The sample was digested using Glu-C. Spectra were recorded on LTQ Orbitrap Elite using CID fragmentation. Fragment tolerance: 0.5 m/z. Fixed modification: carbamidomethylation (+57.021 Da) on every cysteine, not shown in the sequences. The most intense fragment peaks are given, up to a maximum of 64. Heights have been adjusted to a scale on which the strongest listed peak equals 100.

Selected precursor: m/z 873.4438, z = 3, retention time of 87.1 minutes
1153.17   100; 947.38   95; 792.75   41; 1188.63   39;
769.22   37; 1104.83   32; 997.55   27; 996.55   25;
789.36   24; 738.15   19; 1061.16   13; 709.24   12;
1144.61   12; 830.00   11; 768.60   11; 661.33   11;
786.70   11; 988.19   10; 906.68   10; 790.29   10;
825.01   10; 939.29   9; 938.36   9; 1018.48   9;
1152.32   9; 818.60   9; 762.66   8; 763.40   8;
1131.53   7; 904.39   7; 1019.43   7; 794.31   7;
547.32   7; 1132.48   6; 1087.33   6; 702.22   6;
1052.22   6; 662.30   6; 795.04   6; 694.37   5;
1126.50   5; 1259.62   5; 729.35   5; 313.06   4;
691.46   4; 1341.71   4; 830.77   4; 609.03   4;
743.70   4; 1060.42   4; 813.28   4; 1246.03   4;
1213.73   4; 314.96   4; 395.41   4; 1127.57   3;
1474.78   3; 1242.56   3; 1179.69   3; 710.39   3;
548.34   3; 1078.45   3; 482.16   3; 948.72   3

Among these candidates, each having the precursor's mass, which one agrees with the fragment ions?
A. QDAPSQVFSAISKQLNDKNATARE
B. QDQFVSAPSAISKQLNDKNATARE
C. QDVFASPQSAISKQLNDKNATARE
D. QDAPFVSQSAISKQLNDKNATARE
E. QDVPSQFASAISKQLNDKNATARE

Answer A: QDAPSQVFSAISKQLNDKNATARE.

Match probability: 99%
Peak annotations: 314.96 b3, 395.41 y7²⁺, 482.16 b5-NH3, 547.32 y5, 548.34 y5 M+1, 661.33 y6, 662.30 y6 M+1, 694.37 y12²⁺, 709.24 b7-NH3 or b20-H2O³⁺, 738.15 y13²⁺, 769.22 y21³⁺, 789.36 y7, 790.29 y7 M+1, 792.75 y22³⁺, 794.31 y14²⁺, 830.00 y15²⁺, 904.39 y8, 906.68 b17-H2O²⁺, 938.36 y17-H2O²⁺ or y17-NH3²⁺, 947.38 y17²⁺, 996.55 y18²⁺, 1018.48 y9, 1019.43 y9 M+1, 1060.42 y19²⁺, 1126.50 b11-H2O, 1131.53 y10, 1132.48 y10 M+1, 1144.61 b11, 1242.56 y11-NH3, 1259.62 y11, 1341.71 b13-H2O, 1474.78 y13